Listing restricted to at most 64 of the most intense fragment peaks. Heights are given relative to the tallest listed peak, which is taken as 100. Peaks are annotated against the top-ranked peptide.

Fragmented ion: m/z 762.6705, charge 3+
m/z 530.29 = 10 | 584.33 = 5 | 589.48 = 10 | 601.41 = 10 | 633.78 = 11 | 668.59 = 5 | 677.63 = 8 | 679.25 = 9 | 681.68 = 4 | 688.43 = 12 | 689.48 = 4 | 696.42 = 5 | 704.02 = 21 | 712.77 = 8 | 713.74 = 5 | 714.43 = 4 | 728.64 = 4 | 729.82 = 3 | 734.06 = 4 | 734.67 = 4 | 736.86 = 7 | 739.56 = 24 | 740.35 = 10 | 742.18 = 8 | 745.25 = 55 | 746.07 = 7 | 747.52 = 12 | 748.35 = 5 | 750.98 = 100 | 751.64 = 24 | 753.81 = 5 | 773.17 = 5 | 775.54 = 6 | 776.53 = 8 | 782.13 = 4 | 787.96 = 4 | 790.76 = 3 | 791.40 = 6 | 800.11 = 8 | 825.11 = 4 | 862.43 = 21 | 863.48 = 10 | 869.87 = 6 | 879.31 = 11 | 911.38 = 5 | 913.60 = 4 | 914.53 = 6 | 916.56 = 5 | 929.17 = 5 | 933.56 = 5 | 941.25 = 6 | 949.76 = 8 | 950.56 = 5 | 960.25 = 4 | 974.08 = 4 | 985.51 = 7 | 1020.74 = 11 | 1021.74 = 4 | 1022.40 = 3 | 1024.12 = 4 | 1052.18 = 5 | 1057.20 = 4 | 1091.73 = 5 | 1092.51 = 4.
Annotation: 530.29 is y6 | 601.41 is y7 | 688.43 is y8 | 775.54 is y9 | 862.43 is y10 | 933.56 is y11 | 1091.73 is y13 | 679.25 is y15^2+ | 677.63 is b13^2+ | 800.11 is b16^2+ | 704.02 is b14-18^2+ | 747.52 is b15-18^2+ | 633.78 is b12^2+ or b20^3+ | 1020.74 is y12 or b22^2+ | 689.48 is y8 isotope | 863.48 is y10 isotope
Candidate sequences:
* [Formyl]-HSDSGSDSKHEASASSSAAAAAAR, 40%
* HSDS[Formyl]GSDSKHEASASSSAAAAAAR, 15%
* HS[Formyl]DSGSDSKHEASASSSAAAAAAR, 15%
* HSDSGSDSK[Formyl]HEASASSSAAAAAAR, 10%
* something else, 20%
These differ only in where the modification sits.

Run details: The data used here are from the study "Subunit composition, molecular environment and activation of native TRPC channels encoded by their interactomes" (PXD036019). The study's record names Mus musculus and Rattus norvegicus. Recorded for this sample: material: brain plasma membrane-enriched fraction; extract: solubilised in ComplexioLyte CL-91. Digestion: trypsin. Low-resolution MS/MS; allow 0.5 m/z on fragment masses.